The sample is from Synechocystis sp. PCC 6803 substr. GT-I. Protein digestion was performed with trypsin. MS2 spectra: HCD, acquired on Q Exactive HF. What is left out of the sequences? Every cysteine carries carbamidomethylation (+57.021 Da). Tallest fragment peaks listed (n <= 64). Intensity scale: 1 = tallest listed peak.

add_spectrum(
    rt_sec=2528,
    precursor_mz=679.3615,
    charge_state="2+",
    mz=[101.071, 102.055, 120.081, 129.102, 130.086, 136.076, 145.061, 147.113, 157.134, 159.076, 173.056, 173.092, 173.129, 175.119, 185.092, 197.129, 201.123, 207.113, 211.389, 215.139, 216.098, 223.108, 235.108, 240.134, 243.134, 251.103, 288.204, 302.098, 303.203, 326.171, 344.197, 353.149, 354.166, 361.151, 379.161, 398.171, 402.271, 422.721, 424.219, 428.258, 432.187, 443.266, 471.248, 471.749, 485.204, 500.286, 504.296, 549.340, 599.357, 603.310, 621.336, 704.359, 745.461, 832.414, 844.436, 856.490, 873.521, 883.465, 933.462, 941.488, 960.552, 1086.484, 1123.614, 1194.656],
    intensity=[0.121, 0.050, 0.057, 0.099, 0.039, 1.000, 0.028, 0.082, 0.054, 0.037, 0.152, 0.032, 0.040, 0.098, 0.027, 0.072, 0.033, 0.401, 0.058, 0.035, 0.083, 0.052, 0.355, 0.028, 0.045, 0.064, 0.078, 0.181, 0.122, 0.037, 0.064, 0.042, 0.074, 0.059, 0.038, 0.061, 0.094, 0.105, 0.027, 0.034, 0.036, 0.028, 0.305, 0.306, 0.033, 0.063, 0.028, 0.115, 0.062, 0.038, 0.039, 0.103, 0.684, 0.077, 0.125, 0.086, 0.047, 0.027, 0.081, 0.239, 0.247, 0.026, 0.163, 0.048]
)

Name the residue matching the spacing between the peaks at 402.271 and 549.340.
Measured gap 147.069 versus residue mass 147.068: a match to phenylalanine (F).

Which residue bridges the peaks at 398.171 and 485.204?
Peak-to-peak difference 87.033; matches serine (S), residue mass 87.032.

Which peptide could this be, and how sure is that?
YAYSQPVFVGVK
Probability: 0.99

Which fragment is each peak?
101.071 imm Q, 120.081 imm F, 129.102 y1-H2O, 130.086 y1-NH3, 136.076 imm Y, 147.113 y1, 197.129 PV internal, 207.113 a2, 216.098 SQ internal, 223.108 YS-CO internal, 235.108 b2, 251.103 YS internal, 303.203 y3, 344.197 PVF internal, 361.151 YSQ-H2O internal, 379.161 YSQ internal, 398.171 b3, 402.271 y4, 443.266 PVFV internal, 485.204 b4, 500.286 PVFVG internal, 549.340 y5, 599.357 PVFVGV internal, 745.461 y7, 856.490 y8-NH3, 873.521 y8, 960.552 y9, 1123.614 y10, 1194.656 y11

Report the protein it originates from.
Slr1398 protein (slr1398, P73190), residues 121 to 132.

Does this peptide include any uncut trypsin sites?
No.

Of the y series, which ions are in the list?
y1, y3, y4, y5, y7, y8, y9, y10 and y11.

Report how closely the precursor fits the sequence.
The error is +0.5 ppm, given a calculated m/z of 679.3612.